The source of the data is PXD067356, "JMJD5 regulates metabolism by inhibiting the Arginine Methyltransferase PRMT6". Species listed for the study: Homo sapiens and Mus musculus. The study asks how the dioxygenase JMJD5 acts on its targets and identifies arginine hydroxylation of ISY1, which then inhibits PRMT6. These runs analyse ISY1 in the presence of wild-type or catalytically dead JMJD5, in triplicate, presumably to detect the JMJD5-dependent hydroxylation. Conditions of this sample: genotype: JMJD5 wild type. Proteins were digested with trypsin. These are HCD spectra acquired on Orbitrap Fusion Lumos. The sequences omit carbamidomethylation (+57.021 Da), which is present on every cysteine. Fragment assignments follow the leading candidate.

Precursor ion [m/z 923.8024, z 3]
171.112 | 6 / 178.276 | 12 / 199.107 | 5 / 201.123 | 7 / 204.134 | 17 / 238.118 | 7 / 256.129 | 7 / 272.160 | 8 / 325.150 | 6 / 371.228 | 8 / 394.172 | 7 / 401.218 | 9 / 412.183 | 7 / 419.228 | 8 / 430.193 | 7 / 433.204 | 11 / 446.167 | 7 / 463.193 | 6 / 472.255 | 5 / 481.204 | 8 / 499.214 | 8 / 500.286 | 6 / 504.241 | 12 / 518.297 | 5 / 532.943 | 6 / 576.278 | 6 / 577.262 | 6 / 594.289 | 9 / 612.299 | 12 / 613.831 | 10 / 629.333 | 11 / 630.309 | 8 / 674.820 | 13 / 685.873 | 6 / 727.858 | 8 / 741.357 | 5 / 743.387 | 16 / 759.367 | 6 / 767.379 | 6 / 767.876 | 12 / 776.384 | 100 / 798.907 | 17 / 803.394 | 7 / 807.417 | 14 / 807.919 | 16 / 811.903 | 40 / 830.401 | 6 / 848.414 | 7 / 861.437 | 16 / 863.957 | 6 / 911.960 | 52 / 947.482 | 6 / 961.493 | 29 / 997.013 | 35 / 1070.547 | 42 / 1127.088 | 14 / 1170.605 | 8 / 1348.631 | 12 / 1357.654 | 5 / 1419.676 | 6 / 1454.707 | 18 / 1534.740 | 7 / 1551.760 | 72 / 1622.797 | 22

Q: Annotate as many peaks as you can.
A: 204.134 (y2 +GK), 433.204 (y5 +GGD), 504.241 (y6 +A), 1357.654 (y14), 1454.707 (y15 +P), 727.858 (y15 2+), 1551.760 (y16 +P), 776.384 (y16 2+), 1622.797 (y17 +A), 811.903 (y17 2+), 861.437 (y18 2+ +V), 911.960 (y19 2+ +T), 961.493 (y20 2+ +V), 997.013 (y21 2+ +A), 1070.547 (y22 2+ +F), 1127.088 (y23 2+ +L), 1170.605 (y24 2+ +S), 430.193 (b5), 630.309 (b7 +SL), 848.414 (b9 +FA), 947.482 (b10 +V), 1534.740 (y16-NH3), 767.379 (y16-H2O 2+), 767.876 (y16-NH3 2+), 803.394 (y17-NH3 2+), 412.183 (b5-H2O), 499.214 (b6-H2O), 612.299 (b7-H2O), 759.367 (b8-H2O), 830.401 (b9-H2O), 171.112 (internal AV), 199.107 (internal PT), 201.123 (internal SL), 238.118 (internal GPT-H2O), 256.129 (internal GPT), 272.160 (internal AVT), 371.228 (internal AVTV), 419.228 (internal SLFA)

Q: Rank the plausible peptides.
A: SSGPTSLFAVTVAPPGARQGQQQAGGDGK (0.99)